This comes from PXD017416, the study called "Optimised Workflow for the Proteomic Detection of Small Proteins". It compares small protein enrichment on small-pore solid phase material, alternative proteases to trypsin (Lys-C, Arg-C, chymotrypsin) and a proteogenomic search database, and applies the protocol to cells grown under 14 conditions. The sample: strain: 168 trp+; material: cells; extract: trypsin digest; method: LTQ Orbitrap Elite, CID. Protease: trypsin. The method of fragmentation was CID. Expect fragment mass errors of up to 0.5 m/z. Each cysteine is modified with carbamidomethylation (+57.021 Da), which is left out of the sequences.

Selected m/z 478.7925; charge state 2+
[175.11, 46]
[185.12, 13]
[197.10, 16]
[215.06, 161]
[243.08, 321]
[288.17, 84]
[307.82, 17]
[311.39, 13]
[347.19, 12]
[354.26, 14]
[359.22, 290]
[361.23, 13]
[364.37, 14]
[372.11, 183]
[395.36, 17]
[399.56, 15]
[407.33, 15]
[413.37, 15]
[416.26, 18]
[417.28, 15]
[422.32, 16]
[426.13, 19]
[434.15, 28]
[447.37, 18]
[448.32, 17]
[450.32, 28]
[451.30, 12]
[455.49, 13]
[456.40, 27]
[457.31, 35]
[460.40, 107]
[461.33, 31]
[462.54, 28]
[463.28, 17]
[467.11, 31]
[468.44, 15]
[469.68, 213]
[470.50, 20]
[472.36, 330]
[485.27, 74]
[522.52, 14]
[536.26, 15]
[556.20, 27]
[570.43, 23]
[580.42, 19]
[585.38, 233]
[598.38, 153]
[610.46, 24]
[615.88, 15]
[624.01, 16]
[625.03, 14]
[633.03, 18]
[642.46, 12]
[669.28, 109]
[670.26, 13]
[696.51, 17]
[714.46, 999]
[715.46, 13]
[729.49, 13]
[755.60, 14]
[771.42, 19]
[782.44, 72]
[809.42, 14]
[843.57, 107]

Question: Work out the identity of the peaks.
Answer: 175.11 is y1 | 215.06 is a2 | 243.08 is b2 | 288.17 is y2 | 359.22 is y3 | 372.11 is b3 | 457.31 is a4 | 467.11 is b4-18 | 469.68 is precursor-18(2+) | 472.36 is y4 | 485.27 is b4 | 570.43 is a5 | 585.38 is y5 | 598.38 is b5 | 669.28 is b6 | 670.26 is b6 13C | 714.46 is y6 | 715.46 is y6 13C | 782.44 is b7 | 843.57 is y7

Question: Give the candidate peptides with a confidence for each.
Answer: {"IEELIAIR": 0.99}

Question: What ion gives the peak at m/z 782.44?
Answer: The peak at m/z 782.44 comes from b7, that is, the first 7 residues (IEELIAI), charge 1+.

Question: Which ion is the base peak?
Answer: That peak, m/z 714.46, is y6: the last 6 residues (ELIAIR), charge 1+.